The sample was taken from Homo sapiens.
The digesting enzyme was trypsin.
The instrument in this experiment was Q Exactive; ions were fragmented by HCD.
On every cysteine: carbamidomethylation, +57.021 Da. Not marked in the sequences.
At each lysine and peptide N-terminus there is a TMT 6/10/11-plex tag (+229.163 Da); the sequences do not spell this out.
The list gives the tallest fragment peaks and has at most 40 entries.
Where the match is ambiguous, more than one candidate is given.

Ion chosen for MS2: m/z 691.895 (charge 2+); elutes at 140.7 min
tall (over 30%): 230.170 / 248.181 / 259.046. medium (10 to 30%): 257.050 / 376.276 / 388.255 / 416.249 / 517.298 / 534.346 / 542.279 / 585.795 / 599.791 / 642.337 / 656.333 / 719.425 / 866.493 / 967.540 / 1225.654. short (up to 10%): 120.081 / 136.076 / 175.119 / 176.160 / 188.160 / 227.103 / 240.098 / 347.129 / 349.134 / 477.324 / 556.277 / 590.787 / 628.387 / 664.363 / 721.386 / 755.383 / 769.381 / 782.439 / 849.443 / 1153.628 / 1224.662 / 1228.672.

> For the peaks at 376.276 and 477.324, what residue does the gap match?
A difference of 101.048 is observed; it matches threonine (T), residue mass 101.048.

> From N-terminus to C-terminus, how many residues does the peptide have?
A total of 8 residues.

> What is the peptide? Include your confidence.
WTFGQGTK 0.99

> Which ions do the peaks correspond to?
376.28: y1
477.32: y2
534.35: y3
719.43: y5
866.49: y6
967.54: y7
416.25: b1
517.30: b2
664.36: b3
721.39: b4
849.44: b5
388.26: a1
120.08: imm. F
230.17: whole tag

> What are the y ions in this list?
y1, y2, y3, y5, y6 and y7.

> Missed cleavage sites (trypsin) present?
No missed sites.